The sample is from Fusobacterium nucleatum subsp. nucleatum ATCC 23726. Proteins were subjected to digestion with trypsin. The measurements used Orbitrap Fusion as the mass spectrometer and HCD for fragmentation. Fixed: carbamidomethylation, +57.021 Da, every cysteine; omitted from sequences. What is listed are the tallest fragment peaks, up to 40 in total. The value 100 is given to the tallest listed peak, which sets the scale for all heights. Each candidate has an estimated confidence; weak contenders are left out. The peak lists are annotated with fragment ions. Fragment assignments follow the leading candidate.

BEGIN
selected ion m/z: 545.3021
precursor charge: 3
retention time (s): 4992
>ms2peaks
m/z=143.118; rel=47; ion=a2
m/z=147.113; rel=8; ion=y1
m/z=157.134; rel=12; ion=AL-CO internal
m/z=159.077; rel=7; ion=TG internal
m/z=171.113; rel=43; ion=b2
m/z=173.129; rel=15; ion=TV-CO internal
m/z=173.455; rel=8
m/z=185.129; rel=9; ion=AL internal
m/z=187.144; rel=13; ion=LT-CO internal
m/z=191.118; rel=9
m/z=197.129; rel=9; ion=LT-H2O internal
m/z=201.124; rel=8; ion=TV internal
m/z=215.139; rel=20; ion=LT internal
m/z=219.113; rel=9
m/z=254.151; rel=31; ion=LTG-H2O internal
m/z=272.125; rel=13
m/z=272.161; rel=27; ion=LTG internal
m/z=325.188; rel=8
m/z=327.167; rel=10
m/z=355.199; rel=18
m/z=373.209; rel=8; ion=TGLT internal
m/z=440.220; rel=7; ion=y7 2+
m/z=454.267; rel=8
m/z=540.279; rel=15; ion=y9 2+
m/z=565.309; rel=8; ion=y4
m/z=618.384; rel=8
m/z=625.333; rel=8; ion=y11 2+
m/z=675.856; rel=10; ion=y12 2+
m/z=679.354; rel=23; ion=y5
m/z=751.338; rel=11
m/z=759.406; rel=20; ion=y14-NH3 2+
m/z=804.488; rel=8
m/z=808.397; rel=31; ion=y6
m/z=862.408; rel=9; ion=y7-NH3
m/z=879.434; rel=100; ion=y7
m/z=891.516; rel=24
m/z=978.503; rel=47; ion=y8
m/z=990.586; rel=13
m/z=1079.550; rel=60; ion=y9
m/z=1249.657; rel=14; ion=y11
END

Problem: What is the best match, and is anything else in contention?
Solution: VALTGLTVAENFRDK (99%)